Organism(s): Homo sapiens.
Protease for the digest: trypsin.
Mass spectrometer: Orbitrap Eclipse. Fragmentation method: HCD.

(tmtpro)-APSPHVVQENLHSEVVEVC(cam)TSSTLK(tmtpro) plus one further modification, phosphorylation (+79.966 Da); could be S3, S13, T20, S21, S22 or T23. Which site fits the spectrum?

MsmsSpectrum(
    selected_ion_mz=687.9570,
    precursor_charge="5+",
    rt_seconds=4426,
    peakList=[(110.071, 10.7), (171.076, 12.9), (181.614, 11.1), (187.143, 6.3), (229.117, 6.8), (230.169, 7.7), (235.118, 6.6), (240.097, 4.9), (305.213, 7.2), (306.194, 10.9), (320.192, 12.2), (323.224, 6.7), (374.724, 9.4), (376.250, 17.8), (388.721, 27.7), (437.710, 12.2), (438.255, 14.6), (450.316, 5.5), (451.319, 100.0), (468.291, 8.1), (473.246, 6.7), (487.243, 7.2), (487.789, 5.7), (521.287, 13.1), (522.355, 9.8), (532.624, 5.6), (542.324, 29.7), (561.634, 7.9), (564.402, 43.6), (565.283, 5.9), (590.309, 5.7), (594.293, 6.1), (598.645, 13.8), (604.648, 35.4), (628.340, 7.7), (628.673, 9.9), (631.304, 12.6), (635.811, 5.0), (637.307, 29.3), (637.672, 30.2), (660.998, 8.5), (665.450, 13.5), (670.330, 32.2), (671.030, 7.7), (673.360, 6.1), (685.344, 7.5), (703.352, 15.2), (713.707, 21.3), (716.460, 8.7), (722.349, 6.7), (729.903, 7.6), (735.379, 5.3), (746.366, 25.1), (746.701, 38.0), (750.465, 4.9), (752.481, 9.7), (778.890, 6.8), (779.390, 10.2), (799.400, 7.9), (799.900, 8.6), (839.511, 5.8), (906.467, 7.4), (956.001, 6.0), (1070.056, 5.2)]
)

Assigned site S3: (tmtpro)-APS(ph)PHVVQENLHSEVVEVC(cam)TSSTLK(tmtpro). Placement on S3 fits b5++ at 437.710, b6++ at 487.243 and b11++ at 778.890; placement on S13 does not. The ion evidence from b14+++ at 637.307, b15+++ at 670.330 and b17+++ at 746.366 matches a modified S3 and not a modification on T20. S3 accounts for b14+++ at 637.307, b15+++ at 670.330 and b17+++ at 746.366, which S21 cannot do.

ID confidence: 0.99
What each peak is: 451.319 is y1; 564.402 is y2; 665.450 is y3; 752.481 is y4; 839.511 is y5; 376.250 is b1; 437.710 is b5++; 487.243 is b6++; 722.349 is b10++; 778.890 is b11++; 565.283 is b12+++; 594.293 is b13+++; 637.307 is b14+++; 670.330 is b15+++; 703.352 is b16+++; 746.366 is b17+++; 779.390 is b18+++; 542.324 is b3-H3PO4; 388.721 is b5-H3PO4++; 438.255 is b6-H3PO4++; 487.789 is b7-H3PO4++; 673.360 is b10-H3PO4++; 729.903 is b11-H3PO4++; 906.467 is b14-H3PO4++; 956.001 is b15-H3PO4++; 1070.056 is b17-H3PO4++; 229.117 is internal EV; 235.118 is internal PH; 110.071 is imm. H; 305.213 is intact tag; 746.701 is b17+++ iso1